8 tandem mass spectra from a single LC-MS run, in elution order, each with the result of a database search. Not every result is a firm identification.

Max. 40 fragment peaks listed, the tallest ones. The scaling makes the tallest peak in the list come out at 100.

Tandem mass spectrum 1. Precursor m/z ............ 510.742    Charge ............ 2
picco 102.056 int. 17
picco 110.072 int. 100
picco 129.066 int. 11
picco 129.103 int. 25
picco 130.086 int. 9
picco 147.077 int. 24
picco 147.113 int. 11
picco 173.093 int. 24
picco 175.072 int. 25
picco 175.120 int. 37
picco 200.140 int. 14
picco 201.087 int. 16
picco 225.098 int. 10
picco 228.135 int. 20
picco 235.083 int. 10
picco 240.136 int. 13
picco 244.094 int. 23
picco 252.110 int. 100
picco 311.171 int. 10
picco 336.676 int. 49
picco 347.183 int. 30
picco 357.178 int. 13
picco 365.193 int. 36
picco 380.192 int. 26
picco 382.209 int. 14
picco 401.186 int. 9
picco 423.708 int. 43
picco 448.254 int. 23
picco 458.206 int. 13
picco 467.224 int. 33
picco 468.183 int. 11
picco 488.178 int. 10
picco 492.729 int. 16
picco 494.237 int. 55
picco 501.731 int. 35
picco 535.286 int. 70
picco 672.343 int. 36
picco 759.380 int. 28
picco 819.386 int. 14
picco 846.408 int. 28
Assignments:
175.120,y_1 +R
448.254,y_4 +SSV
535.286,y_5 +S
672.343,y_6 +H
336.676,y_6²⁺
759.380,y_7 +S
380.192,y_7²⁺
846.408,y_8 +S
423.708,y_8²⁺
467.224,y_9²⁺ +S
175.072,b_2 +SS
244.094,b_3-H2O
468.183,b_5-H2O
147.077,a_2
501.731,p-H2O²⁺
225.098,int. SH
110.072,imm(H)
Possible peptides:
  SSSSHSSSVR: very high

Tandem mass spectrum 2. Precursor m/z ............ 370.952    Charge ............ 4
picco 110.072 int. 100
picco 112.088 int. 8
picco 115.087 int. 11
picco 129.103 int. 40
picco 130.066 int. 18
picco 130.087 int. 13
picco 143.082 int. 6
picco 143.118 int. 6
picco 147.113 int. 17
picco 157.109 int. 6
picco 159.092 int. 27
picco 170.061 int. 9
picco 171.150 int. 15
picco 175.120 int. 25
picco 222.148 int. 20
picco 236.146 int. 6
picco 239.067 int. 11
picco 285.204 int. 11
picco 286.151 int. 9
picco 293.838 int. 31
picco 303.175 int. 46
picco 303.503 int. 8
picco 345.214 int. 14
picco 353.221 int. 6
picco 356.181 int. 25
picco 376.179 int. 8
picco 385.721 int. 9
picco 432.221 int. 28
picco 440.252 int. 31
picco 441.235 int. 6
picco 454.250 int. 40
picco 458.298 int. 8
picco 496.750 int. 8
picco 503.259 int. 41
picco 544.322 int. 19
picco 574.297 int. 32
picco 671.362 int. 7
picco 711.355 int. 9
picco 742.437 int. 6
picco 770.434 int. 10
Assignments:
175.120,y_1 +R
303.175,y_2 +Q
432.221,y_3 +E
503.259,y_4 +A
574.297,y_5 +A
711.355,y_6 +H
356.181,y_6²⁺
441.235,y_8²⁺ +AV
285.204,b_2 +RK
236.146,b_3²⁺ +W
671.362,b_5 +EA
770.434,b_6 +V
385.721,b_6²⁺
454.250,b_7²⁺ +H
157.109,y_1-H2O
286.151,y_2-NH3
496.750,y_9-H2O²⁺
742.437,a_6
115.087,int. AA-CO
143.082,int. AA
110.072,imm(H)
112.088,imm(R-NH3)
159.092,imm(W)
Possible peptides:
  RKWEAVHAAEQR: very high

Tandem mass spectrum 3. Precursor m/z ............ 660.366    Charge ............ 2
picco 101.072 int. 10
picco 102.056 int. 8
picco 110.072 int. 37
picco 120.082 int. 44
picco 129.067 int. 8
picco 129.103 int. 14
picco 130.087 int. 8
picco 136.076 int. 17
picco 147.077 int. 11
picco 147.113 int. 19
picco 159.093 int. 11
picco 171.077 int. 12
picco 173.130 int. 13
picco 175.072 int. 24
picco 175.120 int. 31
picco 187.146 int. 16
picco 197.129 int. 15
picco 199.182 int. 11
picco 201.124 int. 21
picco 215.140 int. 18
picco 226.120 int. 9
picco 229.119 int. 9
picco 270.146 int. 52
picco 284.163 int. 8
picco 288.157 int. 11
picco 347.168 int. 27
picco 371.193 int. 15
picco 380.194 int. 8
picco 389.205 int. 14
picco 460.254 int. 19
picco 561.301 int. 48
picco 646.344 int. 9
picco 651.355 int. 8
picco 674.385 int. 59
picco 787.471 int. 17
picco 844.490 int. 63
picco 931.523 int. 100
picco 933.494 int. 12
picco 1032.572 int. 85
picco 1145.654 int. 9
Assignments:
175.120,y_1 +R
347.168,y_3 +GD
460.254,y_4 +I
561.301,y_5 +T
674.385,y_6 +L
787.471,y_7 +L
844.490,y_8 +G
931.523,y_9 +S
1032.572,y_10 +T
1145.654,y_11 +L
175.072,b_2 +SS
288.157,b_3 +L
389.205,b_4 +T
646.344,b_7 +SGL
270.146,b_3-H2O
371.193,b_4-H2O
147.077,a_2
651.355,p-H2O²⁺
173.130,int. SL-CO
187.146,int. LT-CO
197.129,int. LT-H2O
201.124,int. SL
215.140,int. LT
Possible peptides:
  SSLTSGLLTIGDR: very high

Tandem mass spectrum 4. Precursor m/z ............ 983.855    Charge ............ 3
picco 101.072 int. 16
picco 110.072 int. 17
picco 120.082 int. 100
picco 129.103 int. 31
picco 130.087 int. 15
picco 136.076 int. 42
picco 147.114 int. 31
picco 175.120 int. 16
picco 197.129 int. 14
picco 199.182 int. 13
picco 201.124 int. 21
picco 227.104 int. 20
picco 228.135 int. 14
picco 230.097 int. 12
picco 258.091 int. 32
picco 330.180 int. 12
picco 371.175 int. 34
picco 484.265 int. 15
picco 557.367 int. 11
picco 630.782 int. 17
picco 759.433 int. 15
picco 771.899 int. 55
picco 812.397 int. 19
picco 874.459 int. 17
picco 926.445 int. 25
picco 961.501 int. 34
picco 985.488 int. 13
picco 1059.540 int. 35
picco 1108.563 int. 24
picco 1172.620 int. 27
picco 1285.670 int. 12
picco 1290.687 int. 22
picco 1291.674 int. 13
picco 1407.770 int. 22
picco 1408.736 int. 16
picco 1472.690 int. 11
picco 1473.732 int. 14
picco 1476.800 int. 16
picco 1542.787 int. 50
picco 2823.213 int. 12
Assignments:
147.114,y_1 +K
771.899,y_14²⁺
130.087,y_1-NH3
129.103,a_1
371.175,int. PC(+57.02)I
120.082,imm(F)
136.076,imm(Y)
Possible peptides:
  (+43.01)-LYGINEDIFLSVPC(+57.02)ILGENGITDLIK: very low
  TVFGVEPDLTREGGSIPVTLTFQEATGK: very low
  LYGINEDIFLSVPC(+57.02)ILGENGITDLIK(+43.01): very low

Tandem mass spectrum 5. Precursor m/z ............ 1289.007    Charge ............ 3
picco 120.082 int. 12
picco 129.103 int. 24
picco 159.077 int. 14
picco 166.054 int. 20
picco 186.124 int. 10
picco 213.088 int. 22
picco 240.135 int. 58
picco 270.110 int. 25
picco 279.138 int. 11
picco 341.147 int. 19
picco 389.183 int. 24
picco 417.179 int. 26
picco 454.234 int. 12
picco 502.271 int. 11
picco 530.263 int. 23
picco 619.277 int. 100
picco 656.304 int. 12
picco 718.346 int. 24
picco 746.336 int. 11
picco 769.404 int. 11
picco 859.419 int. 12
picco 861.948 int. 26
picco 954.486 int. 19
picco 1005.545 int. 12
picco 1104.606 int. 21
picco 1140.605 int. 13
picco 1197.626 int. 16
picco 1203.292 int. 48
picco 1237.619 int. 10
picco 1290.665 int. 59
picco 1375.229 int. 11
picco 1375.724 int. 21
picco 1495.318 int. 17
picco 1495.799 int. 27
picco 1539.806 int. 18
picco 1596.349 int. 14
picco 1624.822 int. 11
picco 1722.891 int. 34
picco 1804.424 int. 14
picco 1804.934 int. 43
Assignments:
166.054,y_1 +M(+15.99)
279.138,y_2 +L
619.277,y_5 +PDQ
718.346,y_6 +V
1722.891,y_15
861.948,y_15²⁺
1375.229,y_25²⁺
1539.806,y_28²⁺ +SEL
1596.349,y_29²⁺ +L
1804.424,y_33²⁺
1203.292,y_33³⁺
159.077,b_2 +AS
240.135,b_3-H2O
656.304,b_7-H2O
186.124,int. GK
213.088,int. PD
270.110,int. PDG
341.147,int. PDQ
389.183,int. PQY
417.179,int. PDGF
454.234,int. PDQL
502.271,int. PQYI
530.263,int. PDGFL
120.082,imm(F)
1375.724,y_25²⁺ M+1
1804.934,y_33²⁺ M+1
Possible peptides:
  ASVPDGFLSELTQQLAQATGKPPQYIAVHVVPDQLM(+15.99): high

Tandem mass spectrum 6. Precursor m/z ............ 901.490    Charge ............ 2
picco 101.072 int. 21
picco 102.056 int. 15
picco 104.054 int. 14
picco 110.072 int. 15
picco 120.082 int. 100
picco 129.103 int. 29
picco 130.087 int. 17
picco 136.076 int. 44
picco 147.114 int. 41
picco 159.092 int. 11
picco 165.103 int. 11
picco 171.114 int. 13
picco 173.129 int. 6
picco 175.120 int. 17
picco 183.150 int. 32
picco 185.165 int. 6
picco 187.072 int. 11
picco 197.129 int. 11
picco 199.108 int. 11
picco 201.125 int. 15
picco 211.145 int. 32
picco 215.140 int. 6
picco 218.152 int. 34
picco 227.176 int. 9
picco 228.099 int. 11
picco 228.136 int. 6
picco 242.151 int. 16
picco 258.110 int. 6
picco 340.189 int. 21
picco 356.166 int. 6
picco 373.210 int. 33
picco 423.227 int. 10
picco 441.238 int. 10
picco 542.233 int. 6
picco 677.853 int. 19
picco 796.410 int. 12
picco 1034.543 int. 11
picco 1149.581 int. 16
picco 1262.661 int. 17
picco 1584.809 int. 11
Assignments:
147.114,y_1 +K
218.152,y_2 +A
1034.543,y_9
1149.581,y_10 +D
1262.661,y_11 +L
796.410,y_14²⁺ +ETV
211.145,b_2 +PL
340.189,b_3 +E
441.238,b_4 +T
677.853,b_12²⁺
1584.809,b_14 +MV
129.103,y_1-H2O
130.087,y_1-NH3
201.125,y_2-NH3
423.227,b_4-H2O
183.150,a_2
171.114,int. VA
187.072,int. DA
102.056,imm(E)
104.054,imm(M)
Possible peptides:
  PLETVLDMLRDAMVAK: very high

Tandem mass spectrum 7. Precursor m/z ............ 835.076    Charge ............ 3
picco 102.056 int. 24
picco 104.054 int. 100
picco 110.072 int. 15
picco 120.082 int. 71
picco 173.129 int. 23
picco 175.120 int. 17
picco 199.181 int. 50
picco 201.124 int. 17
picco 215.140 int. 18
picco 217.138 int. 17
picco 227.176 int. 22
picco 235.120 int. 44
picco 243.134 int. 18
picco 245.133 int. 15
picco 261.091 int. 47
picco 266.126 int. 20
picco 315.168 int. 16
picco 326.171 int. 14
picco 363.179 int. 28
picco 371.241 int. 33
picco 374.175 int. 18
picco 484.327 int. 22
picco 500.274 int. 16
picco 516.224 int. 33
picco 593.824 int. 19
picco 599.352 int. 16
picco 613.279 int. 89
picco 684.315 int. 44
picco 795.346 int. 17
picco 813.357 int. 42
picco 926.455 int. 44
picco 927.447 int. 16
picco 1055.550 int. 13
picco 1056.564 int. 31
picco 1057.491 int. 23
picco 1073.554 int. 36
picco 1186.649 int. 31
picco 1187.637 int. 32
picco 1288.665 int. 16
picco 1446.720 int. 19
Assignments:
516.224,y_4
613.279,y_5 +P
684.315,y_6 +A
813.357,y_7 +E
926.455,y_8 +L
1057.491,y_9 +M
227.176,b_2 +LI
500.274,b_5 +GDT
1073.554,b_10
1186.649,b_11 +L
1446.720,b_13 +ME
102.056,y_1-H2O
795.346,y_7-H2O
1055.550,b_10-H2O
199.181,a_2
215.140,int. LE-CO
217.138,int. LM-CO
235.120,int. PH
243.134,int. LE
245.133,int. LM
261.091,int. ME
266.126,int. HQ
326.171,int. PID
363.179,int. PHQ
374.175,int. LME
104.054,imm(M)
110.072,imm(H)
120.082,imm(F)
Possible peptides:
  LIGDTPIDTFLMEMLEAPHQMT: high

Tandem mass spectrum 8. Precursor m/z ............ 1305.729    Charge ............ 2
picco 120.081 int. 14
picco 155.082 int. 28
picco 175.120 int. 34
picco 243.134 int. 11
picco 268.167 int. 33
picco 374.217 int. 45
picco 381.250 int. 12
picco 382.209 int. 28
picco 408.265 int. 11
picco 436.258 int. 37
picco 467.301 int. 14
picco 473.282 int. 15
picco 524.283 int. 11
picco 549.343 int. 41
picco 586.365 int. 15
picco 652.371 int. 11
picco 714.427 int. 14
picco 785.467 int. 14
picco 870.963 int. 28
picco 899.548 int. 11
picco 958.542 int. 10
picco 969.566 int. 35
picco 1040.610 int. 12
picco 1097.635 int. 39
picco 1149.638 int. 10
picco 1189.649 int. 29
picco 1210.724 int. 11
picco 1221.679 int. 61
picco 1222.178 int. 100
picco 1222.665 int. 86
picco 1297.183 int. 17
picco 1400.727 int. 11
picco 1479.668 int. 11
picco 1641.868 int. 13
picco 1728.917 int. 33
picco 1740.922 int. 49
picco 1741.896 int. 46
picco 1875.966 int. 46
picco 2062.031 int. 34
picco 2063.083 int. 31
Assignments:
175.120,y_1 +R
374.217,y_3 +AQ
473.282,y_4 +V
586.365,y_5 +L
714.427,y_6 +Q
785.467,y_7 +A
969.566,y_9 +AL
1040.610,y_10 +A
1097.635,y_11 +G
1210.724,y_12 +L
1728.917,y_17
1875.966,y_18 +F
1221.679,y_24²⁺
436.258,b_5
549.343,b_6 +I
1400.727,b_14
1641.868,b_17 +LGA
408.265,a_5
1297.183,p-NH3²⁺
155.082,int. PG
243.134,int. EL
268.167,int. PGL
381.250,int. PGLI
120.081,imm(F)
1222.178,y_24²⁺ M+1
Possible peptides:
  PAPGLISVFSSSQELGAALAQLVAQR: very high

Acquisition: Sample from Homo sapiens. The sample: material: cell line; clinical group: cervical cancer; strain: ME180C13. Fragmentation type: HCD.